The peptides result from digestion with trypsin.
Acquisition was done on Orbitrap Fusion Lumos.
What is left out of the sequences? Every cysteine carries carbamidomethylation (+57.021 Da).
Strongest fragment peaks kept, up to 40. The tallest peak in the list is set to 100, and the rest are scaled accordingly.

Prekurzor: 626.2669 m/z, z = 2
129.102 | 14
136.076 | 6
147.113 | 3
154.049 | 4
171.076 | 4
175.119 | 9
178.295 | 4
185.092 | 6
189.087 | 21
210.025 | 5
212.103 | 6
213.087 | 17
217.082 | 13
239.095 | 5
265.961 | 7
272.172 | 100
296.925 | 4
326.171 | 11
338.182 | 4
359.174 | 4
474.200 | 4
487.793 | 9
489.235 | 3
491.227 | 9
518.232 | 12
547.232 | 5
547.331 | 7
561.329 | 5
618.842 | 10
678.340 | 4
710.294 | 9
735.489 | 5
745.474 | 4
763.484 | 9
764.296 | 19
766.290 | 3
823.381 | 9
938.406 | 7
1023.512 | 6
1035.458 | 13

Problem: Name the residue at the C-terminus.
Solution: Arginine (R).

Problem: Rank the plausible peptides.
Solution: SEPDLYCDPR
Est. probability: 99%

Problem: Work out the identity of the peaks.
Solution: immonium Y at 136.076; y1 at 175.119; PD-CO internal at 185.092; a2 at 189.087; PD internal at 213.087; b2 at 217.082; y2 at 272.172; PDL internal at 326.171; PDLY internal at 489.235; y8 2+ at 518.232; y4 at 547.232; y5 at 710.294; PDLYCD internal at 764.296; y6 at 823.381; y7 at 938.406; y8 at 1035.458

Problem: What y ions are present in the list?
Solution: y1, y2, y4, y5, y6, y7 and y8.

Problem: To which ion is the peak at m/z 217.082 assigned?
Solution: The peak at m/z 217.082 comes from b2, that is, the first 2 residues (SE), charge 1+.

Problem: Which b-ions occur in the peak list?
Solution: b2.